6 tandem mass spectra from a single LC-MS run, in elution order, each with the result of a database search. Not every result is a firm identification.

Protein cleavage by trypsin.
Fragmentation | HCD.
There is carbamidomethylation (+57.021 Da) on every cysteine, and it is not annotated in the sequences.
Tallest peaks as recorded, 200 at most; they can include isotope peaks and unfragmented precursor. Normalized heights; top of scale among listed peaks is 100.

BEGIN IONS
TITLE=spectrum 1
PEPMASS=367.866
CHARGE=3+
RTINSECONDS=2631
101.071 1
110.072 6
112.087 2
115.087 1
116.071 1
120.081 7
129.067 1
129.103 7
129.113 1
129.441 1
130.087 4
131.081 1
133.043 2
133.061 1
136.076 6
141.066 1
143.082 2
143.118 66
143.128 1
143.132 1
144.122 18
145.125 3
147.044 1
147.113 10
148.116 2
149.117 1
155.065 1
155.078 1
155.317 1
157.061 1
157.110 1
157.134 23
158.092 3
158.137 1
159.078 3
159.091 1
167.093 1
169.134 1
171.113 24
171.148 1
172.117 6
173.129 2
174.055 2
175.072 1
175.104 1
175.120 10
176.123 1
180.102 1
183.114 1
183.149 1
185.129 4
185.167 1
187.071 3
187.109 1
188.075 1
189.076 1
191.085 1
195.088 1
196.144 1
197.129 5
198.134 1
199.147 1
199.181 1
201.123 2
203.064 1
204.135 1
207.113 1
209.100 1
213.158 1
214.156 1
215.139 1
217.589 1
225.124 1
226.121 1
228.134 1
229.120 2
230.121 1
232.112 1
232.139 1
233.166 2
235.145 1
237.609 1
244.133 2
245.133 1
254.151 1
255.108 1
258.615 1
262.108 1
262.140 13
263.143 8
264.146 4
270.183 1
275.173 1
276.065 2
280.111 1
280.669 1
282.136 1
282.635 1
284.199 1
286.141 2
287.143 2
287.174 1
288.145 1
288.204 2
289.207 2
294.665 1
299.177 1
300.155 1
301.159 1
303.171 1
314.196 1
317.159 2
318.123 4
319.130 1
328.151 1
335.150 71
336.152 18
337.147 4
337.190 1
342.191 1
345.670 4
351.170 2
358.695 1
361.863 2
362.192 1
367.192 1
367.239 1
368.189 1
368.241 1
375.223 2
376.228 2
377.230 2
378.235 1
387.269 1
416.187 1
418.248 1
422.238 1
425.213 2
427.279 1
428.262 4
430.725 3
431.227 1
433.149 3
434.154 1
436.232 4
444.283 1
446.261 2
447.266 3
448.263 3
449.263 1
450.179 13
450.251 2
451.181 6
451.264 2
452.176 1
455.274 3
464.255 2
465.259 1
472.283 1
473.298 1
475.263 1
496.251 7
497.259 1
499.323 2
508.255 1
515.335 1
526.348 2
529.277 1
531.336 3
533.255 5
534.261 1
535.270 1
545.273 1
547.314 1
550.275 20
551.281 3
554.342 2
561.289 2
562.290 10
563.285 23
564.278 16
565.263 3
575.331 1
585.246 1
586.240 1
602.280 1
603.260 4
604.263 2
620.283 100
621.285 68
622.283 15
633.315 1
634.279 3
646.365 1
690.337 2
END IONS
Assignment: QLGLGHAYSR (0.65)
Peak annotations:
mz,ion
101.071,a1
110.072,Imm-H
112.087,Imm-R-NH3
129.113,Imm-R
136.076,Imm-Y
157.110,y1-H2O
158.092,y1-NH3
175.120,y1
176.123,y1 isotope
214.156,a2
225.124,b2-NH3
294.665,b6-H2O 2+
299.177,b3
317.159,y5 2+
345.670,y6 2+
361.863,precursor-H2O 3+
362.192,precursor-NH3 3+
425.213,y3
430.725,y8 2+
431.227,y8 2+ isotope
451.264,b5-H2O
496.251,y4
633.315,y5
690.337,y6

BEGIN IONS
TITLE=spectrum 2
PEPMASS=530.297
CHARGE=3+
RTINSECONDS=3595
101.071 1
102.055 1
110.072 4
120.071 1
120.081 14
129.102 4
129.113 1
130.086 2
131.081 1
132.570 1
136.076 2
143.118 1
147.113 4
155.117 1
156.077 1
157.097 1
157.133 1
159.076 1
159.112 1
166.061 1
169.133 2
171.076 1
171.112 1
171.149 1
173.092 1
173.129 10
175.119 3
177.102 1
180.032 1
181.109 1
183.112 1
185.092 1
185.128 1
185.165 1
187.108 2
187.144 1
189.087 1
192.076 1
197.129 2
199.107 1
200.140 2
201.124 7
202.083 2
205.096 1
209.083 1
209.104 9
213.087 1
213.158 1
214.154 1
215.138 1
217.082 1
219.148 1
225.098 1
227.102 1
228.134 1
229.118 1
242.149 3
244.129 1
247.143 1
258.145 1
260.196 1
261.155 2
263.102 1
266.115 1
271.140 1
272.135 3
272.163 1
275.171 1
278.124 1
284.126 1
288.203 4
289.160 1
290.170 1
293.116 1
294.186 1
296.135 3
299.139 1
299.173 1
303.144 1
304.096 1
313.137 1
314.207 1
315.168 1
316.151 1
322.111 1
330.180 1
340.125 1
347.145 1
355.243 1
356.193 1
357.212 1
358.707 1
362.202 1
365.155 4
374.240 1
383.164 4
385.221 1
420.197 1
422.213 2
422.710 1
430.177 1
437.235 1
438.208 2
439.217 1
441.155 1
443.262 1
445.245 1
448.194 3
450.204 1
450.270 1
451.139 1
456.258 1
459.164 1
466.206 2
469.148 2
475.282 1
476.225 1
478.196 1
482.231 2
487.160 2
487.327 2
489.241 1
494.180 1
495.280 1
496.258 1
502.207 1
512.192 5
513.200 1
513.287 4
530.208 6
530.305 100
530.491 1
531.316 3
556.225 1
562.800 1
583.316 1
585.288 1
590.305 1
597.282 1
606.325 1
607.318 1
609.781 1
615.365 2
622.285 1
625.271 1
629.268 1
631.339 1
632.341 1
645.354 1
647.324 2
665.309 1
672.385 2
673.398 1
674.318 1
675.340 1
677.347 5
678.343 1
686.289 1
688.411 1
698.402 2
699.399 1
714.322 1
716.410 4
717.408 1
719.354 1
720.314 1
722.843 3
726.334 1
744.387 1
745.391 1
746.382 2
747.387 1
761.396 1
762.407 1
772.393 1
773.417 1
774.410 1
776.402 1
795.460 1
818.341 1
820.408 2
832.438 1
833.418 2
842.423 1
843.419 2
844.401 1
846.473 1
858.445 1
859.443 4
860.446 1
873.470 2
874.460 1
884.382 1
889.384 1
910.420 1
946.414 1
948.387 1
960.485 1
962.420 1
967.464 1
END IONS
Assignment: VVRPYTPVSDLSQK (0.90)
PTMs: none | Calculated mass: 1587.8621 Da | Share of listed intensity explained: 11% | Stretches of unproven order: V2-R3, P4-Y5
Peak annotations:
mz,ion
101.071,Imm-Q
129.102,y1-H2O
129.113,Imm-R
130.086,y1-NH3
136.076,Imm-Y
147.113,y1
171.149,a2
173.092,y3-NH3 2+
258.145,y2-NH3
275.171,y2
299.173,b5-H2O 2+
355.243,b3
358.707,b6 2+
362.202,y3
437.235,y8 2+
475.282,y4
590.305,y5
615.365,b5
677.347,y6
688.411,a6
698.402,b6-H2O
716.410,b6
717.408,b6 isotope
745.391,y13 2+
776.402,y7
795.460,b7-H2O
873.470,y8

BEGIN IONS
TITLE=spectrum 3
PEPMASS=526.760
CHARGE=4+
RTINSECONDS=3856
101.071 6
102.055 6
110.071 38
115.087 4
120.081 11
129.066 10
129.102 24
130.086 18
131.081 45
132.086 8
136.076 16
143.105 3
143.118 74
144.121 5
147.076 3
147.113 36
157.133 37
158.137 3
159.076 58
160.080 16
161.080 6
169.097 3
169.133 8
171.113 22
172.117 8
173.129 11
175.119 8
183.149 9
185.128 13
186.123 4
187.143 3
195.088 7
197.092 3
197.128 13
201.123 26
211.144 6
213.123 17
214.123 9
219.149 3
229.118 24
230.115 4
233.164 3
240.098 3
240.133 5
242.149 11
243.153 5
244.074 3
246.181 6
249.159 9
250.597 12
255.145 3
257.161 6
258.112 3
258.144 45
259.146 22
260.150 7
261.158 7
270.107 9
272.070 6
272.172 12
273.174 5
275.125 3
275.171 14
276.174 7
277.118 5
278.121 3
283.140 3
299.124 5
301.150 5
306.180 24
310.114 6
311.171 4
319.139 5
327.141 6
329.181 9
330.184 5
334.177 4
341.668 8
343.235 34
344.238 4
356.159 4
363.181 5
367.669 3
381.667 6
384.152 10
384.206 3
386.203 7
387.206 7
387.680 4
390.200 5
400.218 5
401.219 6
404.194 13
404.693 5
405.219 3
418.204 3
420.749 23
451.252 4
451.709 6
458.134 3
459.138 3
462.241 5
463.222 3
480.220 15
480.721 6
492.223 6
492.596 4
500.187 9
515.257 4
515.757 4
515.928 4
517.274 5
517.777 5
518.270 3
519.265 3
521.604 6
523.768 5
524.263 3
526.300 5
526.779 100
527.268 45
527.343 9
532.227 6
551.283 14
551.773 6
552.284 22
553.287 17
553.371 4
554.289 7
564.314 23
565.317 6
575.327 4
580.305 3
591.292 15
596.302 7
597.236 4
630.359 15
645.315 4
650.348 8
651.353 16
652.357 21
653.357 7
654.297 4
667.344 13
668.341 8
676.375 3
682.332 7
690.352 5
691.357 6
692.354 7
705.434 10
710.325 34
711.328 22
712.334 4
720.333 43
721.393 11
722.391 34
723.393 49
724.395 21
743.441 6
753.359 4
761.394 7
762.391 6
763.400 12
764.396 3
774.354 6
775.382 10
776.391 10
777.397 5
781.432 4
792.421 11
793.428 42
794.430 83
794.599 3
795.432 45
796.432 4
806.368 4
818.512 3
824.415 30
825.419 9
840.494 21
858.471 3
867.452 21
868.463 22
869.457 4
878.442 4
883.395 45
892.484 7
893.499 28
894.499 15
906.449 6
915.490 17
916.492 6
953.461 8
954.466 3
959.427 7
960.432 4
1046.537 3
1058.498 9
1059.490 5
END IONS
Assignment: HHEQLEQGVPGDNVGFNVK (0.90)
PTMs: none | Calculated mass: 2103.0134 Da | Share of listed intensity explained: 11% | Stretches of unproven order: E3-Q4, P10-V14, G15-N17
Peak annotations:
mz,ion
101.071,Imm-Q
102.055,Imm-E
110.071,Imm-H
120.081,Imm-F
129.102,y1-H2O
130.086,y1-NH3
147.113,y1
246.181,y2
275.125,b2
387.680,b6 2+
451.709,b7 2+
480.220,b8 2+
480.721,b8 2+ isotope
515.257,y10-NH3 2+
515.757,y10-NH3 2+ isotope
523.768,y10 2+
532.227,b4
564.314,y5
565.317,y5 isotope
645.315,b5
774.354,b6
906.449,y17-H2O 2+
959.427,b8
960.432,b8 isotope
1058.498,b9

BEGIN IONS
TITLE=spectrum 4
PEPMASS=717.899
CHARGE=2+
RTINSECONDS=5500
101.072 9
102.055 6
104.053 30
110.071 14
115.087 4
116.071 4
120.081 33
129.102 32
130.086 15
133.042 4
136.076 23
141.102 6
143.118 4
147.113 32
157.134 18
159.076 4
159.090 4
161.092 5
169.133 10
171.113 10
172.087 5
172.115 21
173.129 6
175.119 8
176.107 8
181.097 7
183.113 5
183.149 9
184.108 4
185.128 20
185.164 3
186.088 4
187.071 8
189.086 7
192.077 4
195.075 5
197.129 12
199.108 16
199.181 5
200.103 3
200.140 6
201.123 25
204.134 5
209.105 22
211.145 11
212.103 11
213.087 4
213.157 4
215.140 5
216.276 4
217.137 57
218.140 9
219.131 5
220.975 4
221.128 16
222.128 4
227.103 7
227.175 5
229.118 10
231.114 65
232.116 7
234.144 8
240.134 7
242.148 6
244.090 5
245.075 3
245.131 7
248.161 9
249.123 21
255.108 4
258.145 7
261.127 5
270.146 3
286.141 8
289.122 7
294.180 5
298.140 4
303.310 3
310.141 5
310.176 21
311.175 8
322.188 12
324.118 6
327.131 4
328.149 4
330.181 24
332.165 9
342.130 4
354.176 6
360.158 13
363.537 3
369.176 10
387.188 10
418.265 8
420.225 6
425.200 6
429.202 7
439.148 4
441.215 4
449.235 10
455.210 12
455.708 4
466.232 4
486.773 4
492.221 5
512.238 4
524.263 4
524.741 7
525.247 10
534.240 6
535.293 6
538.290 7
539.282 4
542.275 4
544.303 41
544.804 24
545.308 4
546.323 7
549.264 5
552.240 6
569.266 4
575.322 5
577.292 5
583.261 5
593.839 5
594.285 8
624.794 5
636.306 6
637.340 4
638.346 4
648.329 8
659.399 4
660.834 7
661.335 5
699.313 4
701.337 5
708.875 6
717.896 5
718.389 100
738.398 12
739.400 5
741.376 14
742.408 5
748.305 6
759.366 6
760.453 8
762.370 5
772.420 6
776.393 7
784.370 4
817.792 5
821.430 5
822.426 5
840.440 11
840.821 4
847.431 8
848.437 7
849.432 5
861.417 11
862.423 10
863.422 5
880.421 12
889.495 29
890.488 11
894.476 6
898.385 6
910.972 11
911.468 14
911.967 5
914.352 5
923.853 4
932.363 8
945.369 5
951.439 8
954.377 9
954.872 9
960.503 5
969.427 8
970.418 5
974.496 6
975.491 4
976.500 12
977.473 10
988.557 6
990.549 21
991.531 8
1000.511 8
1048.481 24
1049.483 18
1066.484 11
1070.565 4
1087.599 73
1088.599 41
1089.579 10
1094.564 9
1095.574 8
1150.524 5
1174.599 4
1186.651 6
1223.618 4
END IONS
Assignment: FTVPTETLQAVTK (0.99)
PTMs: none | Calculated mass: 1433.7766 Da | Share of listed intensity explained: 28% | Stretches of unproven order: F1-T2, T7-L8, A10-V11
Peak annotations:
mz,ion
101.072,Imm-Q
102.055,Imm-E
120.081,Imm-F
129.102,y1-H2O
130.086,y1-NH3
147.113,y1
221.128,a2
231.114,b2-H2O
232.116,b2-H2O isotope
248.161,y2
249.123,b2
310.141,internal-PTE-H2O
328.149,internal-PTE
330.181,b3-H2O
418.265,y4
486.773,y9-H2O 2+
535.293,y10-H2O 2+
544.303,y10 2+
544.804,y10 2+ isotope
545.308,y10 2+ 2nd isotope
546.323,y5
593.839,y11 2+
717.896,precursor 2+
760.453,y7
889.495,y8
990.549,y9
1087.599,y10
1088.599,y10 isotope

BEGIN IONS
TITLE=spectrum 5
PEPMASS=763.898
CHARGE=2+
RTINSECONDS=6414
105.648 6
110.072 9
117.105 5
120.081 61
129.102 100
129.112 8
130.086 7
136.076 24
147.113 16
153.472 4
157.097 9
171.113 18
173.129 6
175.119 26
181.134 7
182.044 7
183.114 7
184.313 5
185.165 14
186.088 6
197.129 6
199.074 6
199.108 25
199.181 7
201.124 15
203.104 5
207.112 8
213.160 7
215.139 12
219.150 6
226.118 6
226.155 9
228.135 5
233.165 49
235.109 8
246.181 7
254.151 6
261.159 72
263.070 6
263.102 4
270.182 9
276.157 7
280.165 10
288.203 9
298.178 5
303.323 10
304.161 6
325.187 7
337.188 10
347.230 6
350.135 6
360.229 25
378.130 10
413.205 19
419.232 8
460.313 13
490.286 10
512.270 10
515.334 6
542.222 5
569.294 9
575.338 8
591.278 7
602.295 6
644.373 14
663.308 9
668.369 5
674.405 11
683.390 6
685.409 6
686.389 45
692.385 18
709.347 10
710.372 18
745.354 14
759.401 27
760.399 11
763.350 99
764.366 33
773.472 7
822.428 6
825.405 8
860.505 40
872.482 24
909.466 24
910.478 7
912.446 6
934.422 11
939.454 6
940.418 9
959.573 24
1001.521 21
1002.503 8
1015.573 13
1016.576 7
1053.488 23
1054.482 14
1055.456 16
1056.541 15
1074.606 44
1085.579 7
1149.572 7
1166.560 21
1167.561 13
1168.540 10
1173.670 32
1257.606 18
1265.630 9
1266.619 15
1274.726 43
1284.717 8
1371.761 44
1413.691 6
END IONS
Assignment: IGVSNFSIEYLER (0.90)
PTMs: none | Calculated mass: 1525.7777 Da | Share of listed intensity explained: 13% | Stretches of unproven order: S4-N5, E9-L11
Peak annotations:
mz,ion
120.081,Imm-F
129.112,Imm-R
136.076,Imm-Y
171.113,b2
175.119,y1
270.182,b3
304.161,y2
709.347,y5
822.428,y6
909.466,y7
1056.541,y8
1257.606,y10
1413.691,y12

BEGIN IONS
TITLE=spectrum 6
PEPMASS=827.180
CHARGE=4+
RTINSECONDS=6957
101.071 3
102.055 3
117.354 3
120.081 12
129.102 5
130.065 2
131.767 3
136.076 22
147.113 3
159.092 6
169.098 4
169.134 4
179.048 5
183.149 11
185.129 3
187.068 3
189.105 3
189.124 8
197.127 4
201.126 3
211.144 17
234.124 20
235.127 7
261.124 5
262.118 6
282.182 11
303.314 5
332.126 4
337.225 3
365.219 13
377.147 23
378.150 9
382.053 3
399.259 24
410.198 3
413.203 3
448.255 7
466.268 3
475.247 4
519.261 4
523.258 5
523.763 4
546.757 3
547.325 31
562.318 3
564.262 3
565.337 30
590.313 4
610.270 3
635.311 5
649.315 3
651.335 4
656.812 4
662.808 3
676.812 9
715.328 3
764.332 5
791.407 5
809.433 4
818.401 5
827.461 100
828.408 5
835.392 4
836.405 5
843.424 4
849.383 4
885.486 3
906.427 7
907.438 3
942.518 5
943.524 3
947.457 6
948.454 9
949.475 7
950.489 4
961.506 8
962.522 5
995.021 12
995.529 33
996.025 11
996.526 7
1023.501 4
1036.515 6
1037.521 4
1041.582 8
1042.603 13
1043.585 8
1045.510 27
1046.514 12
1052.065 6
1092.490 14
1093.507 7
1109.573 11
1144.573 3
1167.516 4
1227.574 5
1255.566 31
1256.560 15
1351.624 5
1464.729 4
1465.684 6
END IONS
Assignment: AHIANQSNLSPSVEPYIVQLVPAICTNAGNK (0.90)
PTMs: only the fixed ones | Calculated mass: 3304.6874 Da | Share of listed intensity explained: 16% | Stretches of unproven order: A1-N8, P11-L20, A23-I24, C25-N30
Peak annotations:
mz,ion
101.071,Imm-Q
102.055,Imm-E
129.102,y1-H2O
136.076,Imm-Y
147.113,y1
410.198,b8-NH3 2+
475.247,b9 2+
523.258,y10 2+
523.763,y10 2+ isotope
651.335,b13-H2O 2+
764.332,y7
818.401,b8-H2O
836.405,b8
948.454,y9
949.475,b9
1036.515,b10
1037.521,b10 isotope
1045.510,y10
1046.514,y10 isotope
1144.573,y11